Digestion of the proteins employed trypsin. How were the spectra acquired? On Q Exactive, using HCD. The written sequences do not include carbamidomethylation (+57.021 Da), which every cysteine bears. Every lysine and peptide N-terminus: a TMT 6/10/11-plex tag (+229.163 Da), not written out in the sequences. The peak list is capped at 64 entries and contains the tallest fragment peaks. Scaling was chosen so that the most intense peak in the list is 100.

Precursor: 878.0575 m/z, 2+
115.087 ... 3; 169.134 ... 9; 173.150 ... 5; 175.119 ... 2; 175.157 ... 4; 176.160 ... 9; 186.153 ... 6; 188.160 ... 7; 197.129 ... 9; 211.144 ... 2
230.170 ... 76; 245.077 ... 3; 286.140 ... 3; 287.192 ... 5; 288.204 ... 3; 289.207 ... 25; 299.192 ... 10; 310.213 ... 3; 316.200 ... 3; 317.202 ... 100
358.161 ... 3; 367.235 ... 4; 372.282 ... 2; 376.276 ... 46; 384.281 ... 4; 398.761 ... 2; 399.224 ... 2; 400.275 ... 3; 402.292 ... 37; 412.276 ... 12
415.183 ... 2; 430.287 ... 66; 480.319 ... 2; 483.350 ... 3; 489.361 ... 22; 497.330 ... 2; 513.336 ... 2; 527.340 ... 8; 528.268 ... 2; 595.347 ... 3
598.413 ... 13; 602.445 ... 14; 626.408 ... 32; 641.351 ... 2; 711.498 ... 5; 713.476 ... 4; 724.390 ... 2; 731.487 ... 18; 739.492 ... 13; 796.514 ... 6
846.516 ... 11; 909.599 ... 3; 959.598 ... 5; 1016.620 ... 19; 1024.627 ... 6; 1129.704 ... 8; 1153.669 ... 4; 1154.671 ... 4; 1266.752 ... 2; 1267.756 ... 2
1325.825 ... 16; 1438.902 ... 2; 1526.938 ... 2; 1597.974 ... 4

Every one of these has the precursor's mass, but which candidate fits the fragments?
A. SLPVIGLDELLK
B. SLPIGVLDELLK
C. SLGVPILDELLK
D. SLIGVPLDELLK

SLPVIGLDELLK, listed as A.

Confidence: confident, 99%
Peaks accounted for: 317.20 b(1), 230.17 whole tag, 430.29 b(2), 376.28 y(1), 402.29 a(2), 626.41 b(4), 289.21 a(1), 489.36 y(2), 1016.62 y(7), 731.49 y(4), 1325.83 y(10), 602.45 y(3), 739.49 b(5), 598.41 a(4), 412.28 b(2)-H2O, 846.52 y(5), 169.13 internal-PV-CO, 197.13 internal-PV, 1129.70 y(8), 527.34 b(3), 1024.63 b(8), 796.51 b(6), 959.60 y(6), 711.50 a(5), 713.48 y(4)-H2O, 1154.67 b(9) isotope, 1153.67 b(9), 367.24 internal-PVIG, 358.16 internal-LDE, 245.08 internal-DE, 595.35 internal-PVIGLD, 310.21 internal-LPV, 286.14 internal-GLD, 909.60 b(7), 1267.76 b(10) isotope, 399.22 internal-IGLD, 480.32 internal-PVIGL, 415.18 internal-GLDE, 1266.75 b(10), 1438.90 y(11), 211.14 internal-LP